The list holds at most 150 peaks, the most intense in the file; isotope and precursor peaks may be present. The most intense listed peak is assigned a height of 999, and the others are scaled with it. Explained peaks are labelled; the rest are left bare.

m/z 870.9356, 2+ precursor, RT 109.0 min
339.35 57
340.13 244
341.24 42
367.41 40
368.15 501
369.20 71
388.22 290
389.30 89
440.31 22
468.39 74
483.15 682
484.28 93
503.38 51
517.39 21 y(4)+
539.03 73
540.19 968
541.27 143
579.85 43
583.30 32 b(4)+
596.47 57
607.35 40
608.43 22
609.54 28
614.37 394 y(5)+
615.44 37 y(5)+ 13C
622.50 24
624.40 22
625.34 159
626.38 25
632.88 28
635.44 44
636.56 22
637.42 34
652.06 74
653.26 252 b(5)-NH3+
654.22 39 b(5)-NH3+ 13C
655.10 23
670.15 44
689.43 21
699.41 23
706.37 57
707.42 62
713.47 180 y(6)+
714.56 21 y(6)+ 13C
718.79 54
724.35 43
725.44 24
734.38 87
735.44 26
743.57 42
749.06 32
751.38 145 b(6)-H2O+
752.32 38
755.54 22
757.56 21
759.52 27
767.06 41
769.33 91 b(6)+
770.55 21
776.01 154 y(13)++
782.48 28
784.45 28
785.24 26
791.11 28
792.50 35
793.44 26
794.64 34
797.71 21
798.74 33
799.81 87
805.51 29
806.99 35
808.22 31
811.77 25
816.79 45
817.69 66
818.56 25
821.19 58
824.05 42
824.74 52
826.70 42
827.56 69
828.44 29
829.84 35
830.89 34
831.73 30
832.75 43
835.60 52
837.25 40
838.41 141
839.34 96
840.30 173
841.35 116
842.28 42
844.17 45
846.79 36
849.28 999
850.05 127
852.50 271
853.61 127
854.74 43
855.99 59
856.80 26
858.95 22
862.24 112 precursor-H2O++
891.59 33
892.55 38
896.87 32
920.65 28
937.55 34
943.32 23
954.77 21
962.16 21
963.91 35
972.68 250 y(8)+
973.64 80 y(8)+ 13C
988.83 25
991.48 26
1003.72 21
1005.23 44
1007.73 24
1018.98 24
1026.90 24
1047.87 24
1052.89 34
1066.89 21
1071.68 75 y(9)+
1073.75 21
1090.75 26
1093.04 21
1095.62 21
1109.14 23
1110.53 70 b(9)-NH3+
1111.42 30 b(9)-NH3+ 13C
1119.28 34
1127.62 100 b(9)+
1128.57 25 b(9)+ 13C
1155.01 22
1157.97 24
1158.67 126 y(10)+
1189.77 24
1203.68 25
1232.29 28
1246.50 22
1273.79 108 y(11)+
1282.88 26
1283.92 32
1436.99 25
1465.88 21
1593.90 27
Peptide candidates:
- (carb)-FNYDSVMQVPKIEK	85%
Calculated mass: 1739.8553 Da; Mass error: +0.8 ppm; Intensity explained: 20%; Cleavages seen: 8 of 13; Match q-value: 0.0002; Protein: Large ribosomal subunit protein uL5 (rplE, P12877); Location: 20-33; Organism: Bacillus subtilis; Measured neutral mass: 1739.857 Da; Order not shown by the fragments: N2-Y3, M7-Q8, K11-K14

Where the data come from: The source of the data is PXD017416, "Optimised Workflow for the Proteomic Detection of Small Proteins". Source species: Bacillus subtilis subsp. subtilis str. 168. Experimental condition: strain: 168 trp+; material: cells; extract: Lys-C digest; method: LTQ Orbitrap Elite, CID. Ion dissociation was performed by CID. Fragment masses are of low resolution, good to about 0.5 m/z.